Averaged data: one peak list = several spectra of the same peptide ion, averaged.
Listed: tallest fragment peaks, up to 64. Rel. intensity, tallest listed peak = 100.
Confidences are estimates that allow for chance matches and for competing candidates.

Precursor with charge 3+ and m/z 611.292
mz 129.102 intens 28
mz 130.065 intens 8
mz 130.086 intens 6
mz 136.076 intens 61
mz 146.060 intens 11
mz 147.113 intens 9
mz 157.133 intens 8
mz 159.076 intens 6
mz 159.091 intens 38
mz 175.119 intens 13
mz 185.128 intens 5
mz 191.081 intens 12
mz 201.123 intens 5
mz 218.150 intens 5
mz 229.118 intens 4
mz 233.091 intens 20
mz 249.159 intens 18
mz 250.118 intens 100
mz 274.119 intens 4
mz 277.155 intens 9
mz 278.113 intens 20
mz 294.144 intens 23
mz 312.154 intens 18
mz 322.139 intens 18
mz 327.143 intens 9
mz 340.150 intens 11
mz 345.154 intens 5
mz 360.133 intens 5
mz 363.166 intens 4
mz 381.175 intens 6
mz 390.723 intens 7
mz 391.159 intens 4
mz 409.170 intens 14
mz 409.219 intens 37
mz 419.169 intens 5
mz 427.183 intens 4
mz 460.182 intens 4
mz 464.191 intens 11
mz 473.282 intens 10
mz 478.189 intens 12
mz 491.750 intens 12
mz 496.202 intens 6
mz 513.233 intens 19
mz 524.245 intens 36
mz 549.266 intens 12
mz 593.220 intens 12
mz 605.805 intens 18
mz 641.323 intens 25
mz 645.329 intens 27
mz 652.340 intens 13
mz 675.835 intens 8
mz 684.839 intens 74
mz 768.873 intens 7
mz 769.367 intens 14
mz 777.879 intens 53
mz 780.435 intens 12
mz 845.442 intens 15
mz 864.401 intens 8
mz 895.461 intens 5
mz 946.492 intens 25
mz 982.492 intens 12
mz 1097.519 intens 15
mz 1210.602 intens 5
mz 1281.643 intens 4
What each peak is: 175.119 [y1+], 409.219 [y3+], 524.245 [y4+], 652.340 [y5+], 780.435 [y6+], 390.723 [y6++], 895.461 [y7+], 982.492 [y8+], 491.750 [y8++], 1097.519 [y9+], 549.266 [y9++], 1210.602 [y10+], 605.805 [y10++], 1281.643 [y11+], 641.323 [y11++], 684.839 [y12++], 777.879 [y13++], 278.113 [b2+], 464.191 [b3+], 675.835 [y12-H2O++], 768.873 [y13-H2O++], 769.367 [y13-NH3++], 250.118 [a2+], 157.133 [int AL-CO], 159.076 [int SA], 185.128 [int AL], 201.123 [int LD-CO], 229.118 [int LD], 274.119 [int WS], 327.143 [int WSA-H2O], 345.154 [int WSA], 136.076 [Imm-Y], 159.091 [Imm-W]
Candidate: NYWSALDSDKKN(deam)SFR
Estimated probability: 0.99
Formula: C81H118N22O27; Calculated monoisotopic mass: 1830.8537 Da; Bonds covered: 12 of 14; Protein's organism: Escherichia coli

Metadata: Sample species: Escherichia coli. The method of fragmentation was HCD.